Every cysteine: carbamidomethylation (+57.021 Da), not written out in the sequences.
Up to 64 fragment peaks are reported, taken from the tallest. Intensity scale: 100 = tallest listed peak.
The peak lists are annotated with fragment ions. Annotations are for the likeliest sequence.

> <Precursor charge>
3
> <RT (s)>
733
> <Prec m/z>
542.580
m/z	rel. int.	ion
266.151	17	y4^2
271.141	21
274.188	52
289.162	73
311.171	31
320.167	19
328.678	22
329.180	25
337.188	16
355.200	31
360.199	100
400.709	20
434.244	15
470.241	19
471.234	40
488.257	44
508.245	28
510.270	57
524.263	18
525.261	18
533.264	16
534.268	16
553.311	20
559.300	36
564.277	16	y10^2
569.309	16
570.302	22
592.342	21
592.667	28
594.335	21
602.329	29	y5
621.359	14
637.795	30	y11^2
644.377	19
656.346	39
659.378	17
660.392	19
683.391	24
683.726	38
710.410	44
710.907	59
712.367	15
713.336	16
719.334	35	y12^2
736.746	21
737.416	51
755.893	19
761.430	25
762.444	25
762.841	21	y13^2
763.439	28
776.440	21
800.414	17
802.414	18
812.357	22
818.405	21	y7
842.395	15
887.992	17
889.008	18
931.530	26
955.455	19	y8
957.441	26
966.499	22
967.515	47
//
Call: TSYM(ox)ATHTDAQLDR
Estimated confidence: 90%
Modifications: oxidation on M4; Molecular formula: C66H104N20O26S; Matched intensity: 11%; Bonds covered: 8 of 13; Stretches of unproven order: A5-T6, T8-D9, Q11-R14

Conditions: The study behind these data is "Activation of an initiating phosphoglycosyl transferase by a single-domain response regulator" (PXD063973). organism=Myxococcus xanthus DK 1622. Recorded for this sample: strain: DK1622 background; material: cells. Protein cleavage by trypsin. These are HCD spectra acquired on Orbitrap Exploris 480.